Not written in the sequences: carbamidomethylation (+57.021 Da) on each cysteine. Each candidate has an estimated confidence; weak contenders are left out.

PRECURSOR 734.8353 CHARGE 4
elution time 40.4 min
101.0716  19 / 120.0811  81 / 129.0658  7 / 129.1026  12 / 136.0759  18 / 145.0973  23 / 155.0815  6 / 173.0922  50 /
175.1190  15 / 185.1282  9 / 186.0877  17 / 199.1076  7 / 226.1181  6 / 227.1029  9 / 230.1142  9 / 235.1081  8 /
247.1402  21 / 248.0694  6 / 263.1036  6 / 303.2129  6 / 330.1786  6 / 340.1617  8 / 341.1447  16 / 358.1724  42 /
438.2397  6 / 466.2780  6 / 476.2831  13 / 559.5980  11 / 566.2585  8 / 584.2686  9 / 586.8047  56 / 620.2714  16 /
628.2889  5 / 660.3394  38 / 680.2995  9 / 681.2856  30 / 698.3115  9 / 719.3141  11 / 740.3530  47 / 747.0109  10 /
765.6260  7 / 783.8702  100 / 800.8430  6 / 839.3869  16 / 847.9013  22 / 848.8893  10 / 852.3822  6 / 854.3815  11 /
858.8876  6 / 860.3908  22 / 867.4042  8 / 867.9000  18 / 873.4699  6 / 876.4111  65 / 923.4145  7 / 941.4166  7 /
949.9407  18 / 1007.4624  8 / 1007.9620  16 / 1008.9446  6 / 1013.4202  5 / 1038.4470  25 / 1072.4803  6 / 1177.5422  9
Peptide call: TAGQPEGGPGADFGQSCFPAEAGRDTLSR
P(correct): 99%
Not ruled out: -
PTMs: only the fixed ones
Explained intensity: 82%
Protein match: Ubiquitin carboxyl-terminal hydrolase 10 (USP10, Q14694)
Protein positions: 238-266
Taxon: Homo sapiens
Fragment matches:
175.1190: y1
476.2831: y4
438.2397: y8^2+
586.8047: y11^2+
660.3394: y12^2+
740.3530: y13^2+
783.8702: y14^2+
847.9013: y15^2+
876.4111: y16^2+
949.9407: y17^2+
1007.4624: y18^2+
747.0109: y21^3+
860.3908: y25^3+
173.0922: b2
230.1142: b3
358.1724: b4
584.2686: b6
698.3115: b8
852.3822: b10
923.4145: b11
1038.4470: b12
839.3869: y15-17^2+
867.4042: y16-18^2+
867.9000: y16-17^2+
155.0815: b2-18
340.1617: b4-18
341.1447: b4-17
566.2585: b6-18
680.2995: b8-18
681.2856: b8-17
145.0973: a2
330.1786: a4
129.0658: internal-AG
186.0877: internal-GQ
199.1076: internal-PE-28
226.1181: internal-QP
227.1029: internal-PE
235.1081: internal-DF-28
248.0694: internal-SC
263.1036: internal-DF
101.0716: Imm-Q
120.0811: Imm-F
1007.9620: y18^2+ iso1

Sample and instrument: Source species: Homo sapiens. Cleavage enzyme: trypsin. Fragmentation technique: HCD.